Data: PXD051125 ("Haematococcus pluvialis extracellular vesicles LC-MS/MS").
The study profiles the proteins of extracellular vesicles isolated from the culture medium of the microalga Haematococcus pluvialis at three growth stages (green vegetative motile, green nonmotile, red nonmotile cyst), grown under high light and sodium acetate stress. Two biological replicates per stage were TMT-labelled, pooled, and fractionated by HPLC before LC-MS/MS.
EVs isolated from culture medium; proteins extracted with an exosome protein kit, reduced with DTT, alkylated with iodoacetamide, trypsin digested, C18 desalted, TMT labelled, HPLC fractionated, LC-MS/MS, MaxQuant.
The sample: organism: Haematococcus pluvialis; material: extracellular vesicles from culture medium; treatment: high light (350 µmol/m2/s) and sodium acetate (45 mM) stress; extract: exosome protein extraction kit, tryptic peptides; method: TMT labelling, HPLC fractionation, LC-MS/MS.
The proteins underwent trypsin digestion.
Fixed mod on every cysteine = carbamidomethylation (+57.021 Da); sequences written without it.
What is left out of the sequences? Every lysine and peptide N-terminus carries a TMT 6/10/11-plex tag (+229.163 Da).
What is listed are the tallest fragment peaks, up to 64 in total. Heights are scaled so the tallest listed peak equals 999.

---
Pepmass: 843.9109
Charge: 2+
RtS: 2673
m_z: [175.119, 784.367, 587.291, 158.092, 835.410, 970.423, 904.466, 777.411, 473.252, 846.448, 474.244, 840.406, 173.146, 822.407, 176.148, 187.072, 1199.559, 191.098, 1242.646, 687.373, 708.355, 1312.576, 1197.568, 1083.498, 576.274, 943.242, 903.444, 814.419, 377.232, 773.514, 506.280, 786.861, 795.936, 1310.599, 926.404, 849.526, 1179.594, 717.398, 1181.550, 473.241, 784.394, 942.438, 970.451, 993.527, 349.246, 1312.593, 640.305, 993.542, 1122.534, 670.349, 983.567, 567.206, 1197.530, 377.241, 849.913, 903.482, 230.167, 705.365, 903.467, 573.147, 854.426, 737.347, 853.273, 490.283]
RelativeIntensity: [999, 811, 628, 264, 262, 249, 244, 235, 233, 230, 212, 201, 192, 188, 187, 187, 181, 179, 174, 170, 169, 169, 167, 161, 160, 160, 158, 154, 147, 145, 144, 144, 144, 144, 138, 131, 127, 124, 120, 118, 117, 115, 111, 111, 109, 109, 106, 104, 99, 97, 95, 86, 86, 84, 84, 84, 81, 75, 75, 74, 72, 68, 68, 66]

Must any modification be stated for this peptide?
No, none.

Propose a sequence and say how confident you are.
FEYDGELNPAFR
Assignment confidence: 0.90

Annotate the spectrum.
y1 (175.119); b4 (784.367); y5-NH3 (587.291); y1-NH3 (158.092); precursor-NH3(2+) (835.410); b6 (970.423); y4-NH3 (473.252); y7 (846.448); internal-GE (187.072); b8 (1197.568); b2 (506.280); y11 (1310.599); y6 (717.398); y10 (1181.550); a6 (942.438); a1 (349.246); b1 (377.241); y8 (903.467); y4 (490.283)

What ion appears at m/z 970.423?
The signal at m/z 970.423 corresponds to b6, namely the first 6 residues (FEYDGE), charge 1+.

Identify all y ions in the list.
y1, y4, y6, y7, y8, y10 and y11.